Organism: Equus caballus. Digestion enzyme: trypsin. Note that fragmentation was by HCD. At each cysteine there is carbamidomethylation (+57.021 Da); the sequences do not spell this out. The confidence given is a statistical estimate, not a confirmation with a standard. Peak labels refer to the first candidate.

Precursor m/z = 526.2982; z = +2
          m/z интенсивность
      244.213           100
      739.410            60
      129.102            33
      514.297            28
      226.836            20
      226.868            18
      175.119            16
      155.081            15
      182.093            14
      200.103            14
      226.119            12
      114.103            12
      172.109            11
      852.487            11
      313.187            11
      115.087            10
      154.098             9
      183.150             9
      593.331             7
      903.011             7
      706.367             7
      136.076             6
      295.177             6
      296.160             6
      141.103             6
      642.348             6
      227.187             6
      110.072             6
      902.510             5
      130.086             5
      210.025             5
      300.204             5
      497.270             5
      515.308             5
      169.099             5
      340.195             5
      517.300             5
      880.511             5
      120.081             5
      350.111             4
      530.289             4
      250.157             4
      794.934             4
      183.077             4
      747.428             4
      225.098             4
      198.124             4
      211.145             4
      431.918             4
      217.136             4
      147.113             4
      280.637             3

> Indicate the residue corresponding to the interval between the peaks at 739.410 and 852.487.
The gap amounts to 113.077; the matching residue is leucine or isoleucine (L/I) at residue mass 113.084.

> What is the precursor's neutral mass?
Taking the proton mass 1.00728 off the m/z and then multiplying by 2 gives 1050.582 Da.

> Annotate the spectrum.
ion	m/z
a2	172.109
y1	175.119
b2-18	182.093
b2-17	183.077
b2	200.103
b3-18	295.177
b3-17	296.160
b3	313.187
y4-17	497.270
y4	514.297
parent-18^2	517.300
y6	739.410
y7	852.487

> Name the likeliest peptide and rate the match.
QALPQPIER, probability 0.99

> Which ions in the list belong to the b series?
b2 and b3.

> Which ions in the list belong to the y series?
y1, y4, y6 and y7.

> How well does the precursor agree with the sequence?
m/z (calc) = 526.2984; error = -0.3 ppm.